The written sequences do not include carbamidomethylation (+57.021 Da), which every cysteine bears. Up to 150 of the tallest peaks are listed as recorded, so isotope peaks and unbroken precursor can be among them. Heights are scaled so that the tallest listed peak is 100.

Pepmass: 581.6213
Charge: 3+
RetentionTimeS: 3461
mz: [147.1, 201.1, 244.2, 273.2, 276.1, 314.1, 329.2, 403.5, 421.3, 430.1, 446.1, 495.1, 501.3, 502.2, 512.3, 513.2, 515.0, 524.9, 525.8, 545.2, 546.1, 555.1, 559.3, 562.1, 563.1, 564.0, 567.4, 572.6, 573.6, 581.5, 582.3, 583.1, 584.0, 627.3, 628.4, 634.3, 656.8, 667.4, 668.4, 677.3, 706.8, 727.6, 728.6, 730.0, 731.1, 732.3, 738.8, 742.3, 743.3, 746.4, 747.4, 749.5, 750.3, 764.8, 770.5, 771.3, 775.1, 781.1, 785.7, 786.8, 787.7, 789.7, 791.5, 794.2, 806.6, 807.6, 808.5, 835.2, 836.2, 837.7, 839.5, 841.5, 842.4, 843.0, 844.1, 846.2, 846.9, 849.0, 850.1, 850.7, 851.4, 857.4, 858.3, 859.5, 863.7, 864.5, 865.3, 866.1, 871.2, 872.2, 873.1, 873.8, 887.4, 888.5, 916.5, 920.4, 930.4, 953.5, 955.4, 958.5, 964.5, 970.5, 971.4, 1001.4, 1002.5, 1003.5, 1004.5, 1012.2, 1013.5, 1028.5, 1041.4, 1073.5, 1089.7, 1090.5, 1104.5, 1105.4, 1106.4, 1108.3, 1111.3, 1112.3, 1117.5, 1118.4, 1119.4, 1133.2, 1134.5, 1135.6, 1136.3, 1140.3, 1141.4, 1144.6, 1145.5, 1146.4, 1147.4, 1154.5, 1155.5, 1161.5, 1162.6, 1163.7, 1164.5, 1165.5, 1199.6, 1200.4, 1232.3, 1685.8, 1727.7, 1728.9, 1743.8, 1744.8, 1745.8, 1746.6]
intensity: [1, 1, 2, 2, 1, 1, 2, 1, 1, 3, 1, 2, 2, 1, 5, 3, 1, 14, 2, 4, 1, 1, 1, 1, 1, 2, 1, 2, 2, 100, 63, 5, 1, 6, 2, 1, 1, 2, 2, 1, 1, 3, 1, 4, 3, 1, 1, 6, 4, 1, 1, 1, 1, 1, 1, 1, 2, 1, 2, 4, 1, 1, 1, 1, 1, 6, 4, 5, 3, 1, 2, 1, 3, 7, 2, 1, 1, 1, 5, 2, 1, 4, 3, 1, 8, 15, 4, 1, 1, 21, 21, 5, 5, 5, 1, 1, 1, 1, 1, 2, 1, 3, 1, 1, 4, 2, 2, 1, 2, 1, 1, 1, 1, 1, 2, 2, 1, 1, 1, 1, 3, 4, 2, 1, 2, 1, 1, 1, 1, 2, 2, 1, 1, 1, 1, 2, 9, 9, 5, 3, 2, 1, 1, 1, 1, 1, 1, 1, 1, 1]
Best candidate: GIPLNDDDRWDWLK
Certainty: secure
Precursor mass error: -0.2 ppm
Matched intensity: 13%
Backbone bonds with an ion: 10 of 13
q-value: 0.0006
Source protein: Probable gluconokinase (YDR248C, Q03786)
Fragment matches:
147.1: y1+
244.2: z2+
512.3: c5+
524.9: y12+++
545.2: z4+
559.3: z8++
567.4: y8++
627.3: c6+
742.3: c7+
747.4: y5+
786.8: y12++
807.6: c13++
835.2: z13++
887.4: z6+
1002.5: z7+
1013.5: c9+
1117.5: z8+
1199.6: c10+

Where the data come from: Taxonomy: Saccharomyces cerevisiae. Chromatin pellets in 8 M urea, reduced/alkylated, Benzonase plus LysC then trypsin digestion, C18 desalting; 50 cm C18 nano-LC (nLC1000) on Orbitrap Fusion, HCD/EThcD fragmentation, ion-trap MS/MS, SILAC quantification. Recorded for this sample: material: chromatin fraction. Cleavage enzyme: trypsin. Fragmentation by EThcD; spectra measured on Orbitrap Fusion. Fragment m/z values are accurate only to about 0.5.